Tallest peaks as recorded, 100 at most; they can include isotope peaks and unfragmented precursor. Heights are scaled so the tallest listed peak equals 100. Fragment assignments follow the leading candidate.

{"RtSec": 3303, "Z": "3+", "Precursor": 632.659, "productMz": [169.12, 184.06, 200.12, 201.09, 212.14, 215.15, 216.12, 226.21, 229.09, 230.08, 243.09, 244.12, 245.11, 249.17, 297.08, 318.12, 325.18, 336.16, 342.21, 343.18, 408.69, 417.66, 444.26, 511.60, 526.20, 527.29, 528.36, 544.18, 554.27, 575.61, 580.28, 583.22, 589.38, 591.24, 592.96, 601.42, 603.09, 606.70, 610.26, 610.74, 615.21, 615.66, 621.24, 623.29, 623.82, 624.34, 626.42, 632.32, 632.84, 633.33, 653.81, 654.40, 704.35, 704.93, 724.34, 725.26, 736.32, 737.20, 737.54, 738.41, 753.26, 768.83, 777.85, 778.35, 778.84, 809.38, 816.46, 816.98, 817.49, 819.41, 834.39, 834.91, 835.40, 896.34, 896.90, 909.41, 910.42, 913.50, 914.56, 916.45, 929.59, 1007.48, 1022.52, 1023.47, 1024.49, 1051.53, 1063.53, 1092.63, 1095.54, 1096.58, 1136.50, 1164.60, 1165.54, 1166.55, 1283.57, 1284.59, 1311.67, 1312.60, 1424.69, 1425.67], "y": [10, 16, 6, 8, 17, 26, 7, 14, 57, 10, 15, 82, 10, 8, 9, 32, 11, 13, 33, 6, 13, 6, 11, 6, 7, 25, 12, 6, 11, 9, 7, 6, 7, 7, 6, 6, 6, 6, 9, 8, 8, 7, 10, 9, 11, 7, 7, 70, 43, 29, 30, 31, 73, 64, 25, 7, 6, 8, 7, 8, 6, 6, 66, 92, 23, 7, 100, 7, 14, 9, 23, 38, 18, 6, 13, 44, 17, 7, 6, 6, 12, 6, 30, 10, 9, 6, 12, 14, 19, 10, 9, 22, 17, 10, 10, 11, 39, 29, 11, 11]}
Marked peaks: 244.12 y2; 610.26 y12^2; 653.81 y13^2; 704.35 y14^2; 778.35 y15^2; 834.91 y16^2; 229.09 b2; 342.21 b3; 226.21 y2-18; 526.20 y5-17; 601.42 y12-18^2; 768.83 y15-18^2; 212.14 b2-17; 325.18 b3-17; 201.09 a2; 736.32 a7
Plausible peptides: {"NNLFTSSAGYRAAEGIPK": "fairly high, 90%"}
PTMs: none
Theoretical neutral mass: 1894.9537 Da
Backbone bonds with an ion: 6 of 17
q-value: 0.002
Protein: Collagen alpha-3(VI) chain (COL6A3, P12111)
Location: 534-551
Taxon: Homo sapiens

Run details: Derived from Homo sapiens. The enzyme used for digestion was trypsin. Measured on Orbitrap Eclipse (HCD). Low-resolution MS/MS; allow 0.5 m/z on fragment masses.